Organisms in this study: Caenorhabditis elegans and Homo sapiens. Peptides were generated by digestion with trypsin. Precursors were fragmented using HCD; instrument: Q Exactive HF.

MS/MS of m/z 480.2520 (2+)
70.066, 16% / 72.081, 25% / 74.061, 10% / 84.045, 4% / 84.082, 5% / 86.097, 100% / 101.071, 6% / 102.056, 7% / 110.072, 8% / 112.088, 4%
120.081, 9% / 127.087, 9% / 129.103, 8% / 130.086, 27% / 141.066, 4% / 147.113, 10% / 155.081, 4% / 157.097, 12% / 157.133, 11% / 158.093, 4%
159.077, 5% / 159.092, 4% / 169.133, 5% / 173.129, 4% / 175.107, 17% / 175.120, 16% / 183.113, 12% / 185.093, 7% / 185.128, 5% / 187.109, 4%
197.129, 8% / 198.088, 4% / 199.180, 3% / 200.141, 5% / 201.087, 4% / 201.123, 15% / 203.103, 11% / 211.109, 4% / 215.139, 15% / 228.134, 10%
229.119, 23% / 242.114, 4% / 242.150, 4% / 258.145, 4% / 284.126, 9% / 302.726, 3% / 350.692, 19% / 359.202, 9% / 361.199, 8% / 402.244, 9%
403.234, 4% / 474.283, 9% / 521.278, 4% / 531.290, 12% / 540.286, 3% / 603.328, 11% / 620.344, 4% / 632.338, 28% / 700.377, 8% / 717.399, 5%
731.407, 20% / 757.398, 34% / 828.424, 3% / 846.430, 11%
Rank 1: TTGPEIWR [almost certain]
Molecular formula: C43H66N12O13 | Calculated monoisotopic mass: 958.4872 Da | Precursor mass error: +2.3 ppm | Share of listed intensity explained: 47% | Bonds covered: 6 of 7 | Neutral mass: 958.489 Da | Order not fixed by the main ion series: none
Fragment ions: imm(P) at 70.066, a1 at 74.061, imm(E-H2O) at 84.045, imm(L/I) at 86.097, imm(E) at 102.056, imm(R-NH3) at 112.088, GP-CO internal at 127.087, TG-H2O internal at 141.066, GP internal at 155.081, y1-NH3 at 158.093, TG internal at 159.077, imm(W) at 159.092, a2 at 175.107, y1 at 175.120, b2-H2O at 185.093, b2 at 203.103, b3-H2O at 242.114, GPE internal at 284.126, y5²⁺ at 350.692, y2 at 361.199, y3 at 474.283, y4 at 603.328, y5 at 700.377, y6 at 757.398
Looks chimeric with: LDVTELNR (2+), giving b2 at 229.119, y3 at 402.244, y4 at 531.290, y5 at 632.338, y6 at 731.407, y7 at 846.430